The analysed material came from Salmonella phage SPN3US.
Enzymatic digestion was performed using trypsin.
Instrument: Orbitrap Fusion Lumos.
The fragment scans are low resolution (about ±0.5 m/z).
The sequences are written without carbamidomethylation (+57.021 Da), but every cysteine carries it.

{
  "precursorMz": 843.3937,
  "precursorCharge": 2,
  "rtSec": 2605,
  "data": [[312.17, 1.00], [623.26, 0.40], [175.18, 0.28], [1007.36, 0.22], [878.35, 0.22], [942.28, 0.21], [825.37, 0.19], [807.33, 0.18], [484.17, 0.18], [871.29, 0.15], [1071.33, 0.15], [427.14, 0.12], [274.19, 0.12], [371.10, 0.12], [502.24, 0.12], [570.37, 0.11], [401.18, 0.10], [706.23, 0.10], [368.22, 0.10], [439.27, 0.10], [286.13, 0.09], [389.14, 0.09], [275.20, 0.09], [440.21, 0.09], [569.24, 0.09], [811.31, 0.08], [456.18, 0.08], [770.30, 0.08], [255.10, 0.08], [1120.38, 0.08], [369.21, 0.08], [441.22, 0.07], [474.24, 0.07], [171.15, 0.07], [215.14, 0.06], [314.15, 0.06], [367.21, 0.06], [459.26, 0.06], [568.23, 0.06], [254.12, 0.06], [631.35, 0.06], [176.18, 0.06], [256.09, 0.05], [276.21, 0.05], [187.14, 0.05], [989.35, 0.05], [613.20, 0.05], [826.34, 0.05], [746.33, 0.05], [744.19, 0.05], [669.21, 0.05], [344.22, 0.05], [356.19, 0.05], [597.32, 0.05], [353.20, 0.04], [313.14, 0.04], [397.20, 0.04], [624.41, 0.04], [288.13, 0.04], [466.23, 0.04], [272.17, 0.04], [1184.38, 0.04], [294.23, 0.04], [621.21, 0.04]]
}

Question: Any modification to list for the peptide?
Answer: Yes, this peptide has oxidation on M10.

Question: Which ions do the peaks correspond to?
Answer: 175.18 -> y(1) +R; 312.17 -> y(2) +H; 427.14 -> y(3) +D; 623.26 -> y(5) +PV; 770.30 -> y(6) +M(ox); 871.29 -> y(7) +T; 942.28 -> y(8) +A; 1071.33 -> y(9) +E; 171.15 -> b(2) +IG; 286.13 -> b(3) +D; 401.18 -> b(4) +D; 502.24 -> b(5) +T; 744.19 -> b(7) +LE; 294.23 -> y(2)-H2O; 484.17 -> b(5)-H2O; 597.32 -> b(6)-H2O; 474.24 -> a(5); 624.41 -> y(5) isotope

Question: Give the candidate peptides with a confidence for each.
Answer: IGDDTLEATM(ox)PVDHR, near certain, 99%

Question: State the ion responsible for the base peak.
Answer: The annotation at m/z 312.17 is y(2), which stands for the last 2 residues (HR), charge 1+.

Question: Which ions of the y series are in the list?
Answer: y1, y2, y3, y5, y6, y7, y8 and y9.

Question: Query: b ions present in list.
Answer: b2, b3, b4, b5 and b7.

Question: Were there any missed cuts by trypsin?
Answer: Missed cleavages: none.